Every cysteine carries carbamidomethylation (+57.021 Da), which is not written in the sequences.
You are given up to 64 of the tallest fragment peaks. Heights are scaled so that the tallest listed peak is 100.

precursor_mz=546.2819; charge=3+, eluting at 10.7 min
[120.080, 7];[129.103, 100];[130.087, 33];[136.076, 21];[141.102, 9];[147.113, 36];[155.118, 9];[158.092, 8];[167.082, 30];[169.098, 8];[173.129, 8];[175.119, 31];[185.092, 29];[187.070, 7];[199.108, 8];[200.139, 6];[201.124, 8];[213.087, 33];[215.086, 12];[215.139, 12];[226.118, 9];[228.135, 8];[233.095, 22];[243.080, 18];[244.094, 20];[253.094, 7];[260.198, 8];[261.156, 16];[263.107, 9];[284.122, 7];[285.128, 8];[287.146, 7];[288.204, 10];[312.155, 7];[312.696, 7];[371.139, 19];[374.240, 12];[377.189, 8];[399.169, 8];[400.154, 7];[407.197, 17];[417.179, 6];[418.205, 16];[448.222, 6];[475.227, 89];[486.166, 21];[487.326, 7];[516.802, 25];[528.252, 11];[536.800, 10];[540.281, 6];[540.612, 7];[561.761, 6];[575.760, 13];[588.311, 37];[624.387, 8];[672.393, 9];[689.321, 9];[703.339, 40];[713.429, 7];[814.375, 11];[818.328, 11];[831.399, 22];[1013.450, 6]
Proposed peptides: {"[+26.0157]-EGVKTENNDHINLK": "probable, 85%"}
Mass error: +1.4 ppm
Share of listed intensity explained: 31%
Organism: Homo sapiens
Fragment ions:
y1-H2O	129.103
y1-NH3	130.087
y1	147.113
a2	185.092
b2	213.087
y2	260.198
b3	312.155
y5++	312.696
y3	374.240
y4	487.326
precursor-H2O+++	540.281
precursor-NH3+++	540.612
b10++	575.760
y5	624.387
b12++	689.321
b9	1013.450

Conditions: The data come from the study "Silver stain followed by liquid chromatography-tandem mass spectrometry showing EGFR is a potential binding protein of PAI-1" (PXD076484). Origin (species): Homo sapiens. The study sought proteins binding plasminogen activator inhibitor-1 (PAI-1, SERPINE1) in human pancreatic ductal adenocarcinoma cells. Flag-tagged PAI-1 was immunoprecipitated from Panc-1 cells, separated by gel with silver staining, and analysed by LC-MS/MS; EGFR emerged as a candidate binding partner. The peptides result from digestion with trypsin. Instrument: Q Exactive Plus, HCD.